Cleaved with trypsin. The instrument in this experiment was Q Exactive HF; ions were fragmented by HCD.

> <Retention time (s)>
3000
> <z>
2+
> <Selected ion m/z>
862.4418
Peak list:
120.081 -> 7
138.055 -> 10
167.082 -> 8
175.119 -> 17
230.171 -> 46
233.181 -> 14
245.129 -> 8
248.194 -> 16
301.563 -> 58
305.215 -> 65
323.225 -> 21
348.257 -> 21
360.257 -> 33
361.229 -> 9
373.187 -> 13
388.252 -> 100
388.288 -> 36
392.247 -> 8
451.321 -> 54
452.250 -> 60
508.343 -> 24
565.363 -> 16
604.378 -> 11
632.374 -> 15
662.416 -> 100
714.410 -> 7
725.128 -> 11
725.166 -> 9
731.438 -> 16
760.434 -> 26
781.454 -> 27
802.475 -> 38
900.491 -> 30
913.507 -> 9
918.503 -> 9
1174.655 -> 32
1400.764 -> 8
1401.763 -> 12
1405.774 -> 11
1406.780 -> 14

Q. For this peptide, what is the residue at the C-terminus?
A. K = lysine.

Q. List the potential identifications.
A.
* [TMTpro]-M[Oxidation]PFQAS[Phospho]PGGK[TMTpro]	0.99

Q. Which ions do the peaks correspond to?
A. 451.321 is y1 +K[TMTpro] | 508.343 is y2 +G | 565.363 is y3 +G | 662.416 is y4 +P | 452.250 is b1 +[TMTpro]-M[Oxidation] | 731.438 is y5-H3PO4 | 802.475 is y6-H3PO4 | 1174.655 is y9-H3PO4 | 632.374 is b3-CH4SO | 760.434 is b4-CH4SO | 373.187 is internal-PFQ | 120.081 is imm. F | 305.215 is tag ion

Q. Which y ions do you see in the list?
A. y1, y2, y3 and y4.

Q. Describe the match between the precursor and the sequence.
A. The calculated m/z comes out at 862.4403, for an error of +1.7 ppm.

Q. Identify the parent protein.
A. Methyl-CpG-binding protein 2 (Mecp2, Q9Z2D6), residues 224 to 233.

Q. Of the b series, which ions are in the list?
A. b1.